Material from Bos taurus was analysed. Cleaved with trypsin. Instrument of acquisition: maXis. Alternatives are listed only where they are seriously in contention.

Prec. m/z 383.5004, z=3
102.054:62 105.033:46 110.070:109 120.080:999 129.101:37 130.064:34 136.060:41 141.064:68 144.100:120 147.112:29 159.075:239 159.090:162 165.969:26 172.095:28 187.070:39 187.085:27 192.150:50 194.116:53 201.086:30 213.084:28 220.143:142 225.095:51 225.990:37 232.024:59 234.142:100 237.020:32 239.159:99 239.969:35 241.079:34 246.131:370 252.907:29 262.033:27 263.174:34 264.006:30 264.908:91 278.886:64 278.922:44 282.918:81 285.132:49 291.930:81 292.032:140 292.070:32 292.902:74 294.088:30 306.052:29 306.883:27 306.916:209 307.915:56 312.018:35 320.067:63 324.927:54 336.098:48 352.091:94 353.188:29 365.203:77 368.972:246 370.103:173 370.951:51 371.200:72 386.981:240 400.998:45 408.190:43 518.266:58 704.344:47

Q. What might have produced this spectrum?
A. DAEEWFHSK
Reliability: 99%

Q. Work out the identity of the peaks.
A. 102.054: imm E, 110.070: imm H, 120.080: imm F, 129.101: y1-H2O, 147.112: y1, 159.075: a2, 159.090: imm W, 187.070: b2, 234.142: y2, 353.188: y3-H2O, 371.200: y3, 408.190: y6-H2O^2, 518.266: y4, 704.344: y5

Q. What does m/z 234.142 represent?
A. At m/z 234.142: y2, corresponding to the last 2 residues (SK), charge 1+.

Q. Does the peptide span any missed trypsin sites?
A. Missed sites: 0.

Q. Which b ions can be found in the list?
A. b2.